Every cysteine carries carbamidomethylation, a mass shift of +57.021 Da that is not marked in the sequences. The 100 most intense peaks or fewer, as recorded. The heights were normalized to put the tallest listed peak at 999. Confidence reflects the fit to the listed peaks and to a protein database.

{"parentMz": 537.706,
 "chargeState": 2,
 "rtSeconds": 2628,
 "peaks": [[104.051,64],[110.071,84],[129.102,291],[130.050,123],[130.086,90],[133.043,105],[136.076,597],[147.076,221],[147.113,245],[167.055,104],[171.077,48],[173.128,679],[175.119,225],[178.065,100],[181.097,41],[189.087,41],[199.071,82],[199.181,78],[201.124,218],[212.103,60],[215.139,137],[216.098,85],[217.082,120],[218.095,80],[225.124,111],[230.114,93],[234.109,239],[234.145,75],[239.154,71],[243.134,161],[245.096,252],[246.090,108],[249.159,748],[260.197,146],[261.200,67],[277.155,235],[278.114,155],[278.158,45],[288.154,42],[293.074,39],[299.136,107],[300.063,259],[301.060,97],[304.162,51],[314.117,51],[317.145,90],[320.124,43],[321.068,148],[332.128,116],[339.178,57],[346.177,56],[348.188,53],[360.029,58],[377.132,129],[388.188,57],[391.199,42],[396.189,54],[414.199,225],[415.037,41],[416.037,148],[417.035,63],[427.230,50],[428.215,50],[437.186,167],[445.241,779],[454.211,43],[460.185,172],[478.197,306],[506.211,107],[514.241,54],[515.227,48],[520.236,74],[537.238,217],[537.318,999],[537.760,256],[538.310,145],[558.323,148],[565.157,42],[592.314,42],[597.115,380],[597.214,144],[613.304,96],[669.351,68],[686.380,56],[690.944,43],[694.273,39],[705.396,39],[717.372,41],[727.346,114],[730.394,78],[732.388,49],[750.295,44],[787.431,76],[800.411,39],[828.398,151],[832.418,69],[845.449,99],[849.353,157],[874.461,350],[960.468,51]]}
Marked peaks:
- 104.051: immonium M
- 130.050: y1-NH3
- 133.043: immonium C(cam)
- 136.076: immonium Y
- 147.076: y1
- 216.098: y2-H2O
- 217.082: y2-NH3
- 234.109: y2
- 249.159: a2
- 277.155: b2
- 278.158: b2 isotope
- 314.117: internal PM(+15.99)S-H2O
- 317.145: y3-CH4SO
- 332.128: internal PM(+15.99)S
- 414.199: y4-CH4SO
- 437.186: b3
- 460.185: y4-H2O
- 478.197: y4
- 565.157: internal CCPM(+15.99)
- 597.214: b4
- 694.273: b5
ID: YICCPM(+15.99)SQ (0.99)
Matched intensity: 27%
Precursor neutral mass: 1073.397 Da
Residues whose order the peaks leave open: Y1-I2
Likely also present: SLSTQIPNSK (2+, m/z 537.79): y1 147.113, b2 201.124, y2 234.145, b3 288.154, y3 348.188, y4 445.241, y5 558.323, y6 686.380, y7 787.431, y8 874.461

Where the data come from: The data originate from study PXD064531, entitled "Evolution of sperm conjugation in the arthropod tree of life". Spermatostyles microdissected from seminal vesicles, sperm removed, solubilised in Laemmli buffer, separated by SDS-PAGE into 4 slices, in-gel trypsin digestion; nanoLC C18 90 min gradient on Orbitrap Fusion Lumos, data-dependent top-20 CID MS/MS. Conditions of this sample: organism: Cuerna striata; material: spermatostyles (pooled from several males); extract: SDS-PAGE gel slice, in-gel tryptic digest; fraction: gel slice 4. Protease for the digest: trypsin. MS/MS acquired on Orbitrap Fusion Lumos.